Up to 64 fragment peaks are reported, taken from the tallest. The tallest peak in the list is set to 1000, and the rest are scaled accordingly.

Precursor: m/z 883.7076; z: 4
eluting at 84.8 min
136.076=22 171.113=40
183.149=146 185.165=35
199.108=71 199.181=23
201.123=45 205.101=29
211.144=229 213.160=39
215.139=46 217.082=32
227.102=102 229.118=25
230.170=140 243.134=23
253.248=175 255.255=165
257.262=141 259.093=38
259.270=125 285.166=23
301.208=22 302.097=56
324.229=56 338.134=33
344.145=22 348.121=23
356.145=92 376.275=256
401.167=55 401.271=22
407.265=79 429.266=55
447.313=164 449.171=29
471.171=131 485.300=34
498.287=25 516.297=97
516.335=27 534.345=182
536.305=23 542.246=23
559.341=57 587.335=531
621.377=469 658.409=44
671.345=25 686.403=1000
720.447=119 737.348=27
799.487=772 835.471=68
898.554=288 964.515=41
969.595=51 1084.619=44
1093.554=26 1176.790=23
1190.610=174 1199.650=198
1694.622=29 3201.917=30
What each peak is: 686.403: b(6); 799.487: b(7); 587.335: b(5); 621.377: y(4); 898.554: b(8); 376.275: y(1); 211.144: int. PL; 1199.650: b(11); 534.345: y(3); 1190.610: y(9); 447.313: y(2); 183.149: int. PL-CO; 230.170: tag ion; 471.171: int. PEED; 720.447: y(5); 227.102: int. EP; 516.297: b(4); 356.145: int. EEP; 199.108: int. TP; 835.471: y(6); 559.341: a(5); 302.097: int. ADD; 324.229: int. PLI; 429.266: b(3); 401.167: int. VADD; 969.595: b(9); 215.139: int. IT; 201.123: int. DI-CO; 658.409: a(6); 1084.619: b(10); 964.515: y(7); 171.113: int. AV; 213.160: int. VL; 259.093: int. EE; 185.165: int. VL-CO; 338.134: int. EEP-H2O; 217.082: int. DT; 449.171: int. TMDT; 516.335: y(3)-H2O; 1093.554: y(8); 229.118: int. DI; 671.345: int. PLITMD; 498.287: b(4)-H2O; 243.134: int. IE; 348.121: int. TMD; 301.208: b(1); 344.145: int. DDI; 401.271: a(3)
Putative peptide: [TMT6plex]-AGASAVLVADDIEEPLITMDTPEEDVSSAK[TMT6plex]
ID confidence: 99%
Modifications: a TMT 6/10/11-plex tag on the N-terminus and a TMT 6/10/11-plex tag on K30; Chemical formula: C146[13C]8H253N33[15N]2O56S; Monoisotopic mass: 3530.7955 Da; Precursor error: +1.6 ppm; Matched intensity: 87%; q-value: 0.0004; Neutral mass: 3530.801 Da

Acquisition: This sample is of Lathyrus oleraceus subsp. oleraceus origin. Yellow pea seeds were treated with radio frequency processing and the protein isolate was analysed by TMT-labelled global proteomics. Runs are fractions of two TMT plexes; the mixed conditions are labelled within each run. Conditions of this sample: material: seed protein isolate. Proteins were digested with trypsin. Spectra from Q Exactive.